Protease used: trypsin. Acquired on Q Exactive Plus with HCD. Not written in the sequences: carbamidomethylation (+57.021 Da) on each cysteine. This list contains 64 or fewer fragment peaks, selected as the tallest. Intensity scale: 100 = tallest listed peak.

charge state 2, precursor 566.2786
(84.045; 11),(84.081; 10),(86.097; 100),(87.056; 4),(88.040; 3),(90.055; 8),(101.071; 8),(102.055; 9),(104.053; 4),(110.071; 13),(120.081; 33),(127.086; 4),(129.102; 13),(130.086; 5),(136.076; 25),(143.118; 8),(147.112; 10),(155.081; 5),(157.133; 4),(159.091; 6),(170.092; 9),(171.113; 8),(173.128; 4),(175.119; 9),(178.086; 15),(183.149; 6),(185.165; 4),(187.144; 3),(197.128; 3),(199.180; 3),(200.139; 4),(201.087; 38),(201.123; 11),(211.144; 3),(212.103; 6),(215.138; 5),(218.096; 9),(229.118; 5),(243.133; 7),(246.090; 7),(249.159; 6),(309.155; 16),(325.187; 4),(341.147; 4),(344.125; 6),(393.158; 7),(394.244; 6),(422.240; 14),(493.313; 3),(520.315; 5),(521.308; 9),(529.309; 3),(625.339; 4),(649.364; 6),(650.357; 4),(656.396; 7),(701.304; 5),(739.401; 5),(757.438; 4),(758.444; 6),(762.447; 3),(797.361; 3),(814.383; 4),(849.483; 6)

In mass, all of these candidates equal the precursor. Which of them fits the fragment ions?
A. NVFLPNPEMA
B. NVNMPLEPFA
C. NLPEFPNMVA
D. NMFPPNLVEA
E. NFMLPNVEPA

D, that is, NMFPPNLVEA. Count the b and y ions that match: 1 for A, 1 for B, 2 for C, 6 for D and 3 for E.

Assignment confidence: 0.98
Peak labels: E-H2O immonium = 84.045; L/I immonium = 86.097; a1 = 87.056; y1 = 90.055; E immonium = 102.055; M immonium = 104.053; F immonium = 120.081; y2-H2O = 201.087; a2 = 218.096; b2 = 246.090; internal-PPN = 309.155; internal-PNL = 325.187; b3 = 393.158; internal-PPNL = 422.240; internal-PPNLV = 521.308; b6 = 701.304; y7 = 739.401; b7-NH3 = 797.361; b7 = 814.383